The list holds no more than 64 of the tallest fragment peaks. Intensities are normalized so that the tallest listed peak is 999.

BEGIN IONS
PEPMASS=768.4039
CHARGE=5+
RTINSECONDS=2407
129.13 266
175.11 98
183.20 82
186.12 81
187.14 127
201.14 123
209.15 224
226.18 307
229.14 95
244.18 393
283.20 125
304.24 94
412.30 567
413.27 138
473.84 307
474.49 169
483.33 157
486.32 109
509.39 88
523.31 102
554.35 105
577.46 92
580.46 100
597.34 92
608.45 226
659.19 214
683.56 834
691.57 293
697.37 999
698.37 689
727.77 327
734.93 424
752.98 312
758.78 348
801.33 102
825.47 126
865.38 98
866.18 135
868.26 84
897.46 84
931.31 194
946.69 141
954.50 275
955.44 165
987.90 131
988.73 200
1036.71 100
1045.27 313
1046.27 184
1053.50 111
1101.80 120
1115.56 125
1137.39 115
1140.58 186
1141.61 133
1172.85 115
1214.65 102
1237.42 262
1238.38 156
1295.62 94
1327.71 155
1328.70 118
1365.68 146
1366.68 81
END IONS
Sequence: RGPVVVKPIPIKGDGSEMNNLAAEPQGEGQAGSAAPAPK
Probability correct: 0.99
Competing matches: none close
Precursor error: -0.3 ppm
Share of listed intensity explained: 65%
Protein's organism: Mus musculus
Annotated peaks: 129.13 is a1 or y1-H2O; 186.12 is a2; 226.18 is y2-H2O; 244.18 is y2; 283.20 is a3; 412.30 is y4; 413.27 is y4 13C; 473.84 is b9++; 483.33 is y5; 509.39 is b5; 554.35 is y6; 608.45 is b6; 683.56 is y15++; 697.37 is b20+++; 698.37 is y8; 734.93 is b21+++; 758.78 is b22+++; 825.47 is b24+++; 897.46 is y10; 931.31 is b18++; 946.69 is b9; 954.50 is y11; 955.44 is y11 13C; 1045.27 is b20++; 1101.80 is b21++; 1137.39 is b22++; 1140.58 is y13; 1141.61 is y13 13C; 1172.85 is b23++; 1237.42 is b24++; 1365.68 is y15; 1366.68 is y15 13C

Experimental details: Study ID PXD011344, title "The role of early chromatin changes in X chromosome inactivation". The sample comes from Mus musculus. Conditions of this sample: strain: TX1072 female embryonic stem cell line or derived clone; material: embryonic stem cell nuclear extract; extract: anti-FLAG immunoprecipitation, on-bead digest. The digestion used trypsin. Fragmentation was carried out by HCD, with Orbitrap Fusion as the instrument. Expect fragment mass errors of up to 0.5 m/z.